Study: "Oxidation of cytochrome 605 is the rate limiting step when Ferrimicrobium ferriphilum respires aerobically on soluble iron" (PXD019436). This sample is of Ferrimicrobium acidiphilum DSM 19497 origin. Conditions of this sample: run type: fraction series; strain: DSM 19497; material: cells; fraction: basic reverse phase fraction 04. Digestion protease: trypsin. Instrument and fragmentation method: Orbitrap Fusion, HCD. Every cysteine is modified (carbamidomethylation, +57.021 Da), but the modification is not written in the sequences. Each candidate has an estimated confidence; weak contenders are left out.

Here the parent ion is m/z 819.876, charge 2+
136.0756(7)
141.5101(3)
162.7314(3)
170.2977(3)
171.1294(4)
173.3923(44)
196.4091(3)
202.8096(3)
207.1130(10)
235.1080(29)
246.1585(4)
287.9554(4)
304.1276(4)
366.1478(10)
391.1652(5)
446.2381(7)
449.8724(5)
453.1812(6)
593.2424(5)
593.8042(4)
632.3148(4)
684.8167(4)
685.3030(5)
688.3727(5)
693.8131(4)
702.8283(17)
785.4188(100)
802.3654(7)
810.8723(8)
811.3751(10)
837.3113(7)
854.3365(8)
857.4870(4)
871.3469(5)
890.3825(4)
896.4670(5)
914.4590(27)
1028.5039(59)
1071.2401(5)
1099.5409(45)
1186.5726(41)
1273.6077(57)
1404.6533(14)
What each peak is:
m/z 246.1585: y2 +AR
m/z 446.2381: y4 +EA
m/z 688.3727: y6 +IE
m/z 785.4188: y7 +P
m/z 914.4590: y8 +E
m/z 1028.5039: y9 +N
m/z 1099.5409: y10 +A
m/z 1186.5726: y11 +S
m/z 1273.6077: y12 +S
m/z 1404.6533: y13 +M
m/z 702.8283: y13^2
m/z 235.1080: b2 +YA
m/z 366.1478: b3 +M
m/z 453.1812: b4 +S
m/z 854.3365: b8
m/z 693.8131: y13-H2O^2
m/z 593.2424: b6-H2O
m/z 837.3113: b8-NH3
m/z 207.1130: a2
m/z 810.8723: precursor-H2O^2
m/z 136.0756: immonium Y
m/z 811.3751: precursor-H2O^2 M+1
Top candidate: YAMSSANEPIEEAAR
Assignment confidence: 0.99
Modified residues: none | Monoisotopic mass: 1637.7355 Da | Matched intensity: 79% | Bond coverage: 10 of 14 | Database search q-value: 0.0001 | Protein match: Methanesulfonate monooxygenase (msuD, A0A0D8FYE5) | Protein's organism: Ferrimicrobium acidiphilum | Neutral mass: 1637.737 Da | Stretches of unproven order: Y1-A2, I10-E11, E12-A13, A14-R15